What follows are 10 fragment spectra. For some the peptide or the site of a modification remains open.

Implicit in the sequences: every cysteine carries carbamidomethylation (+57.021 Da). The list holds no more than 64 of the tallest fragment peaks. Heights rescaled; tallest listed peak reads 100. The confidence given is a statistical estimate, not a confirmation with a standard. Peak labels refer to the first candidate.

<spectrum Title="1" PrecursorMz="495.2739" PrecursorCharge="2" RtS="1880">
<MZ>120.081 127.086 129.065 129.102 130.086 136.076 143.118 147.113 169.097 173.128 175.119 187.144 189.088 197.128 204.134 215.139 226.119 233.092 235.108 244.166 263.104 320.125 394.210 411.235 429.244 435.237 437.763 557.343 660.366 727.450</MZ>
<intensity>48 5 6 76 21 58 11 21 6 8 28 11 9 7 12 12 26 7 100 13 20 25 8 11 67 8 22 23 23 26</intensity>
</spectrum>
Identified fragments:
* 147.113 = y1
* 204.134 = y2
* 429.244 = y4
* 557.343 = y5
* 727.450 = y7
* 437.763 = y8^2
* 263.104 = b2
* 320.125 = b3
* 129.102 = y1-H2O
* 130.086 = y1-NH3
* 411.235 = y4-H2O
* 235.108 = a2
* 226.119 = internal PQ
* 120.081 = Imm-F
Shortlist:
* DFGLKPQGK: 99%
Backbone bonds with an ion: 7 of 8

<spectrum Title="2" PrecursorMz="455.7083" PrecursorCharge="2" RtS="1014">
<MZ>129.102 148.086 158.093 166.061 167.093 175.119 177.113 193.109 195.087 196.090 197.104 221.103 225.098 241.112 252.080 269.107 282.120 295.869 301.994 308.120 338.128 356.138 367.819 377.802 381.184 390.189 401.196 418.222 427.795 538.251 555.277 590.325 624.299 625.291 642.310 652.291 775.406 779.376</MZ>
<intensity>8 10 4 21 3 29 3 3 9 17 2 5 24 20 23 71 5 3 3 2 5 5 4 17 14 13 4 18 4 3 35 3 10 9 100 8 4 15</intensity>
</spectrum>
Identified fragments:
* 175.119 = y1
* 418.222 = y3
* 555.277 = y4
* 642.310 = y5
* 779.376 = y6
* 390.189 = y6^2
* 269.107 = b2
* 356.138 = b3
* 158.093 = y1-NH3
* 401.196 = y3-NH3
* 538.251 = y4-NH3
* 624.299 = y5-H2O
* 625.291 = y5-NH3
* 381.184 = y6-H2O^2
* 338.128 = b3-H2O
* 241.112 = a2
* 167.093 = internal HG-CO
* 195.087 = internal HG
* 197.104 = internal HS-CO
* 225.098 = internal HS
* 282.120 = internal SHG
Shortlist:
* MHSHGWR: 99%
Backbone bonds with an ion: 5 of 6

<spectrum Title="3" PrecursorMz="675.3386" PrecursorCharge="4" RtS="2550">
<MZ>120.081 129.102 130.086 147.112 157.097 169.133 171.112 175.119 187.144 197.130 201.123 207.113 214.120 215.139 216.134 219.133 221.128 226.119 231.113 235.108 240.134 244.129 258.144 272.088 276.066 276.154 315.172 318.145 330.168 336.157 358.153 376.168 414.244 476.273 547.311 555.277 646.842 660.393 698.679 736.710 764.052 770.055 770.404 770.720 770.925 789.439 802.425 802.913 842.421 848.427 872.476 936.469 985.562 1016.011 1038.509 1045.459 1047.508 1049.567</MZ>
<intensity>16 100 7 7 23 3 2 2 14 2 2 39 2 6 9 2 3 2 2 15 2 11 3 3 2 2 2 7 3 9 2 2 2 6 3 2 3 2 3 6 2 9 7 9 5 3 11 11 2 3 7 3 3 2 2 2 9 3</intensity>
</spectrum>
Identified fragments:
* 147.112 = y1
* 276.154 = y2
* 476.273 = y4
* 547.311 = y5
* 660.393 = y6
* 789.439 = y7
* 936.469 = y8
* 1049.567 = y9
* 646.842 = y11^2
* 802.425 = y14^2
* 1047.508 = y18^2
* 698.679 = y18^3
* 770.055 = y20^3
* 157.097 = b2
* 244.129 = b3
* 130.086 = y1-NH3
* 258.144 = y2-H2O
* 872.476 = y8-CH4SO
* 985.562 = y9-CH4SO
* 1038.509 = y18-H2O^2
* 226.119 = b3-H2O
* 129.102 = a2
* 216.134 = a3
* 169.133 = internal PV-CO
* 187.144 = internal TI-CO
* 197.130 = internal PV
* 201.123 = internal SL
* 207.113 = internal SF-CO
* 215.139 = internal TI
* 235.108 = internal SF
* 276.066 = internal DC
* 318.145 = internal SFT-H2O
* 330.168 = internal TID
* 336.157 = internal SFT
* 358.153 = internal CSK-H2O
* 376.168 = internal CSK
* 555.277 = internal PVDDK
* 120.081 = Imm-F
Shortlist:
* GVSFTIDCSKPVDDKIM[+15.9949]EIASLEK: 99%
Backbone bonds with an ion: 14 of 23

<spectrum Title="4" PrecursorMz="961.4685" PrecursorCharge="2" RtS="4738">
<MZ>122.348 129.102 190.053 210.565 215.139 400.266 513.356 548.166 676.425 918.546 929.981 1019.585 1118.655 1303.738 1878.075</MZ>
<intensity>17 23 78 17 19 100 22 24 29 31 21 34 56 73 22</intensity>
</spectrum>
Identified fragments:
* 400.266 = y3
* 513.356 = y4
* 918.546 = y7
* 1019.585 = y8
* 1118.655 = y9
* 1303.738 = y11
* 190.053 = b1
* 548.166 = b4
* 129.102 = y1-H2O
Shortlist:
* [+42.0106]-M[+15.9949]ENDAGQVTELYIPRK: 99%
Backbone bonds with an ion: 8 of 15; Protein match: Small ribosomal subunit protein eS21z (RPS21B, Q9M337); Taxon: Arabidopsis thaliana

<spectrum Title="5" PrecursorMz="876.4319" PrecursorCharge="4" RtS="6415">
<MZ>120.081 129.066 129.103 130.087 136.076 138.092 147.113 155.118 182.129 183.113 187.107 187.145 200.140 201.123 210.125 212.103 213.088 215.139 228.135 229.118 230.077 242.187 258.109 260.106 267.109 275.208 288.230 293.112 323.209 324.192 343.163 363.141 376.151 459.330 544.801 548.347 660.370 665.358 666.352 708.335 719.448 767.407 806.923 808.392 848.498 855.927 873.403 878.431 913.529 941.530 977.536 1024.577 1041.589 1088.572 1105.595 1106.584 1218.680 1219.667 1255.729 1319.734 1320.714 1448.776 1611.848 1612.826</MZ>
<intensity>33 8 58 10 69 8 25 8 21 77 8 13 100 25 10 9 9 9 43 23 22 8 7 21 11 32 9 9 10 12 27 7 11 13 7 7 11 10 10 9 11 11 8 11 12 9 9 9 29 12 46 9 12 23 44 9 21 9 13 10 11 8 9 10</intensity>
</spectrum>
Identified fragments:
* 147.113 = y1
* 275.208 = y2
* 459.330 = y4
* 719.448 = y6
* 848.498 = y7
* 977.536 = y8
* 1105.595 = y9
* 1218.680 = y10
* 1319.734 = y11
* 660.370 = y11^2
* 1448.776 = y12
* 1611.848 = y13
* 228.135 = b2
* 129.103 = y1-H2O
* 130.087 = y1-NH3
* 1088.572 = y9-NH3
* 1255.729 = y11-CH4SO
* 210.125 = b2-H2O
* 323.209 = b3-H2O
* 324.192 = b3-NH3
* 665.358 = b6-H2O
* 666.352 = b6-NH3
* 767.407 = b7-NH3
* 873.403 = b15-H2O^2
* 200.140 = a2
* 187.145 = internal LT-CO
* 201.123 = internal LD-CO
* 215.139 = internal LT
* 229.118 = internal LD
* 230.077 = internal DN
* 242.187 = internal LK
* 258.109 = internal QE
* 293.112 = internal YE
* 343.163 = internal LDN
* 136.076 = Imm-Y
Shortlist:
* QVLDNLTMEKSDLEM[+15.9949]QYETLQEELM[+15.9949]ALKK: 45%
* QVLDNLTM[+15.9949]EKSDLEMQYETLQEELM[+15.9949]ALKK: 40%
These differ only in where the modification sits.
Protein match: Keratin, type I cytoskeletal 9 (KRT9, P35527); Taxon: Homo sapiens

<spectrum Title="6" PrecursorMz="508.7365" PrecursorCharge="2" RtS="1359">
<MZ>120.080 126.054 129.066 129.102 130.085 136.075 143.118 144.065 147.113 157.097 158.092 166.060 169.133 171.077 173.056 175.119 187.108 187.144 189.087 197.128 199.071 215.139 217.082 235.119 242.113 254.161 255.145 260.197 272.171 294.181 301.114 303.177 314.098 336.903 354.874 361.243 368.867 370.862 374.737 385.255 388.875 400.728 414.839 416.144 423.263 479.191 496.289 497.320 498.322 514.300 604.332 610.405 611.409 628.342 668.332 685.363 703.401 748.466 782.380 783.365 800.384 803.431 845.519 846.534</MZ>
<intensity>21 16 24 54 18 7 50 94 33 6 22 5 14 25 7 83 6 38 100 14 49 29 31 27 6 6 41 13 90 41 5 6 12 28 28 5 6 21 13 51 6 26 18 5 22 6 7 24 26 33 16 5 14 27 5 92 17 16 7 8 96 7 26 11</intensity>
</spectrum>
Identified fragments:
* 175.119 = y1
* 272.171 = y2
* 385.255 = y3
* 514.300 = y4
* 628.342 = y5
* 685.363 = y6
* 800.384 = y7
* 217.082 = b2
* 158.092 = y1-NH3
* 254.161 = y2-H2O
* 255.145 = y2-NH3
* 496.289 = y4-H2O
* 668.332 = y6-NH3
* 782.380 = y7-H2O
* 783.365 = y7-NH3
* 199.071 = b2-H2O
* 314.098 = b3-H2O
* 189.087 = a2
* 173.056 = internal DG
* 301.114 = internal GNE
* 416.144 = internal DGNE
Shortlist:
* DTDGNELPR: 99%
Backbone bonds with an ion: 7 of 8

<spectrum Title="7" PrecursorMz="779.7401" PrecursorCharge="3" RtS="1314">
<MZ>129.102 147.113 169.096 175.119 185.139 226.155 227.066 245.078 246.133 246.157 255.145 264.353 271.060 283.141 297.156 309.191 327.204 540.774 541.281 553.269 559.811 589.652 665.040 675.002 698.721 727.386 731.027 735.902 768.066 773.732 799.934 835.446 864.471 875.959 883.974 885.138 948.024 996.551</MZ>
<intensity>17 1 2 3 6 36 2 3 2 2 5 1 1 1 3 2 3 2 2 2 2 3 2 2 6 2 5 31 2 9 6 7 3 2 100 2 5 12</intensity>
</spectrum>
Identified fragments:
* 175.119 = y1
* 864.471 = y10
* 735.902 = y16^2
* 799.934 = y17^2
* 835.446 = y18^2
* 883.974 = y19^2
* 948.024 = y20^2
* 996.551 = y21^2
* 245.078 = b2
* 255.145 = y2-NH3
* 727.386 = y16-NH3^2
* 227.066 = b2-H2O
* 773.732 = precursor-H2O^3
* 169.096 = internal PA
* 226.155 = internal PK
* 283.141 = internal QPG
* 297.156 = internal PAQ
* 309.191 = internal TPK-H2O
* 327.204 = internal TPK
Shortlist:
* EDTPKPAQPGQAPRPAGGAPAAPR: 90%
Backbone bonds with an ion: 9 of 23

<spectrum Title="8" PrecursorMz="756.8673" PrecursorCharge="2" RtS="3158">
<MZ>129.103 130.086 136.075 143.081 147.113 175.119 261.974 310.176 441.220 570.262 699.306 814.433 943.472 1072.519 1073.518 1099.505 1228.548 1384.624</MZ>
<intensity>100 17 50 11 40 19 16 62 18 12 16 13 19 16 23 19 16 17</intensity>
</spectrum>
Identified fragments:
* 147.113 = y1
* 310.176 = y2
* 441.220 = y3
* 570.262 = y4
* 699.306 = y5
* 1099.505 = y9
* 1228.548 = y10
* 1384.624 = y12
* 814.433 = b8
* 943.472 = b9
* 1072.519 = b10
* 129.103 = y1-H2O
* 130.086 = y1-NH3
* 136.075 = Imm-Y
Shortlist:
* KGVEAESIEEMYK: 99%
Backbone bonds with an ion: 8 of 12

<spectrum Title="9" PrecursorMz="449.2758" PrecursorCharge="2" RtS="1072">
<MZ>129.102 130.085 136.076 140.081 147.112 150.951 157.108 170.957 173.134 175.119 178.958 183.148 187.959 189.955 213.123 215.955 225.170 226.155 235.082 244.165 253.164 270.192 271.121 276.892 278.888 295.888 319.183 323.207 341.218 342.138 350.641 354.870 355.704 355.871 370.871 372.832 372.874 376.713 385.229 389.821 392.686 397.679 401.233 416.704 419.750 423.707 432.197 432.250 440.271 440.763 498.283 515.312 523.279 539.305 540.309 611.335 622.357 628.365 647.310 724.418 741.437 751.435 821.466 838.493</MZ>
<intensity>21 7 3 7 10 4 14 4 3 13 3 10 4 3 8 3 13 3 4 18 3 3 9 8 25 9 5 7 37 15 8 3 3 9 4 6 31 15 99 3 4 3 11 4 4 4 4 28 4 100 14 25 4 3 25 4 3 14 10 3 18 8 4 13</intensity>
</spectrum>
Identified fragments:
* 147.112 = y1
* 244.165 = y2
* 341.218 = y3
* 628.365 = y5
* 741.437 = y6
* 270.192 = b2
* 401.233 = b3
* 751.435 = b6
* 129.102 = y1-H2O
* 130.085 = y1-NH3
* 226.155 = y2-H2O
* 323.207 = y3-H2O
* 611.335 = y5-NH3
* 724.418 = y6-NH3
* 253.164 = b2-NH3
* 540.309 = b4-NH3
* 319.183 = b5-NH3^2
* 440.271 = precursor-H2O^2
* 440.763 = precursor-NH3^2
* 498.283 = internal IMRP
Shortlist:
* RIMRPPK: 99%
Backbone bonds with an ion: 6 of 6

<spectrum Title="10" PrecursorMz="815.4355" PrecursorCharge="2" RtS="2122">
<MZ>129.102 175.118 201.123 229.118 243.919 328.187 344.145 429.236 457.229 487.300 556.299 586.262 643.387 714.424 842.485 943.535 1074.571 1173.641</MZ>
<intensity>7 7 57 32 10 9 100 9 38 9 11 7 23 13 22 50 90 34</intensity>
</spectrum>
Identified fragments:
* 487.300 = y4
* 643.387 = y6
* 714.424 = y7
* 842.485 = y8
* 943.535 = y9
* 1074.571 = y10
* 1173.641 = y11
* 229.118 = b2
* 344.145 = b3
* 457.229 = b4
* 556.299 = b5
* 129.102 = y1-H2O
* 201.123 = a2
* 429.236 = a4
* 328.187 = internal DLV
Shortlist:
* DIDLVMTQAGVSRPK: 99%
Backbone bonds with an ion: 9 of 14

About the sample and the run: Organism of origin: Arabidopsis thaliana. Experimental condition: material: seedlings; genotype: expressing LTi6b-GFP; treatment: control bait LTi6b-GFP; time: 10 days old; extract: GFP-Trap immunoprecipitation, on-bead trypsin digest. enzyme=trypsin. MS/MS on Q Exactive, fragmentation by HCD.